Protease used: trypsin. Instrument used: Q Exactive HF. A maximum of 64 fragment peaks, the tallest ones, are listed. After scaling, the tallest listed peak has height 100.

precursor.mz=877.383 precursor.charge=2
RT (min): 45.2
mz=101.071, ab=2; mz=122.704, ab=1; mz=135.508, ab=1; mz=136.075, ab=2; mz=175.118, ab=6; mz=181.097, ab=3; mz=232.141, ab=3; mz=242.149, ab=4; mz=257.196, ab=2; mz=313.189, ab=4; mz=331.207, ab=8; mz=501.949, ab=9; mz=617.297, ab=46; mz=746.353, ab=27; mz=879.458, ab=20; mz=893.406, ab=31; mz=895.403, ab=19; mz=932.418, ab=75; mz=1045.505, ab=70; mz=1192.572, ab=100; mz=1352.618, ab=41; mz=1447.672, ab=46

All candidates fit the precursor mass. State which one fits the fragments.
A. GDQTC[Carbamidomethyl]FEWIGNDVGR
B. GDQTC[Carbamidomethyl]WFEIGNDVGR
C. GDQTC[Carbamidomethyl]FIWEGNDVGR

It's C: GDQTC[Carbamidomethyl]FIWEGNDVGR. b and y ions that find a matching peak: 7 for A, 6 for B and 9 for C.

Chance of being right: 0.99
Identified fragments: 101.071 -> imm Q | 175.118 -> y(1) | 232.141 -> y(2) | 331.207 -> y(3) | 617.297 -> y(6) | 746.353 -> y(7) | 932.418 -> y(8) | 1045.505 -> y(9) | 1192.572 -> y(10) | 1352.618 -> y(11)